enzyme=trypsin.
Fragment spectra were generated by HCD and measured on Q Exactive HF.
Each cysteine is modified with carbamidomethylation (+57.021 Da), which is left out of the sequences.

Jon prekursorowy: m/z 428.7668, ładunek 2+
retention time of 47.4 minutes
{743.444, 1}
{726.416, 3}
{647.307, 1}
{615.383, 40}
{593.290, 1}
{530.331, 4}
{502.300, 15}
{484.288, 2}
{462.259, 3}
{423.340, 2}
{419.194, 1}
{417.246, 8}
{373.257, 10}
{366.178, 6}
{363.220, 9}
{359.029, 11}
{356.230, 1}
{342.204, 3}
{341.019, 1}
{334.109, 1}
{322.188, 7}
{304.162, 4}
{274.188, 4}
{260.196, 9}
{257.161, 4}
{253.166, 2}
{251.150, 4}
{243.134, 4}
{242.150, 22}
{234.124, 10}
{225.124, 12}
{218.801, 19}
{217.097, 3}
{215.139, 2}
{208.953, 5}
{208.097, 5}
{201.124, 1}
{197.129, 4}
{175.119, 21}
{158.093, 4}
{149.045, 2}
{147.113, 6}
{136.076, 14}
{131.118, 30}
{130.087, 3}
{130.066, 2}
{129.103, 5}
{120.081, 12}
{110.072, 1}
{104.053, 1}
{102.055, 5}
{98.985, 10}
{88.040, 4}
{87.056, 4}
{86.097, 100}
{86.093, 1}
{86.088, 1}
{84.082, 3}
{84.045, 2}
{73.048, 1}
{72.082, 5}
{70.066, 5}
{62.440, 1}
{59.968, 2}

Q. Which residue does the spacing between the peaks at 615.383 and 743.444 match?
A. Delta = 128.061; match: glutamine (Q) (residue mass 128.059).

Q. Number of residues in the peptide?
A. A total of 7 residues.

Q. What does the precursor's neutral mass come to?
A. It comes to 855.519 Da, via (m/z − 1.00728) × 2.

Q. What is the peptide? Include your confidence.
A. LQLEVVR (99%)

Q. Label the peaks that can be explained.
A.
| m/z | ion |
|---|---|
| 175.119 | y1 |
| 274.188 | y2 |
| 373.257 | y3 |
| 502.300 | y4 |
| 615.383 | y5 |
| 743.444 | y6 |
| 242.150 | b2 |
| 158.093 | y1-NH3 |
| 257.161 | y2-NH3 |
| 356.230 | y3-NH3 |
| 484.288 | y4-H2O |
| 726.416 | y6-NH3 |
| 363.220 | y6-H2O^2 |
| 225.124 | b2-NH3 |
| 215.139 | int(LE-CO) |
| 243.134 | int(LE) |
| 342.204 | int(LEV) |
| 72.082 | immonium V |
| 84.045 | immonium E-H2O |
| 86.097 | immonium L/I |
| 102.055 | immonium E |